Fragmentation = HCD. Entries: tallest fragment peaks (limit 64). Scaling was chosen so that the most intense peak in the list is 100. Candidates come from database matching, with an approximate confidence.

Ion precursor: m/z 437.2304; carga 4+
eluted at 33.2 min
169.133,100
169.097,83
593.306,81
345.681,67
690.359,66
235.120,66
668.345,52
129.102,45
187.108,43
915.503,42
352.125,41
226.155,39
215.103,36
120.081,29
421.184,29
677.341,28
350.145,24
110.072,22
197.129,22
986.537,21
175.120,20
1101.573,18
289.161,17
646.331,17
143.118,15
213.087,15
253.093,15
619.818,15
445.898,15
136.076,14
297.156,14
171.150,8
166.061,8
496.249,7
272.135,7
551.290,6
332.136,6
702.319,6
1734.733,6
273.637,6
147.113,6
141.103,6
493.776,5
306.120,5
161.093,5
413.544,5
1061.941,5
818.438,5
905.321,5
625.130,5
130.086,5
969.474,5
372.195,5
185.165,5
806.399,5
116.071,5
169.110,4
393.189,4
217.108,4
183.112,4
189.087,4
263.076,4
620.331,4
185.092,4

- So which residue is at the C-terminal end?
  It is arginine (R).

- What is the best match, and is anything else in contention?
  VDPVPHDAPKPPGYTR
Estimated probability: 0.99

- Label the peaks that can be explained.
  imm(H)	110.07
imm(Y)	136.08
internal AP-CO	141.10
internal AP	169.10
internal PV-CO	169.13
y1	175.12
internal DP-CO	185.09
a2	187.11
internal PV	197.13
internal DP	213.09
b2	215.10
internal PK	226.16
internal PH	235.12
internal HD	253.09
y5++	297.16
y6++	345.68
internal PHD	350.15
y11+++	413.54
internal PHDA	421.18
y12+++	445.90
y9++	493.78
y4	496.25
y10++	551.29
y5	593.31
y11++	619.82
internal PHDAPK	646.33
y12++	668.35
y6	690.36
y8	915.50
y9	986.54
y10	1101.57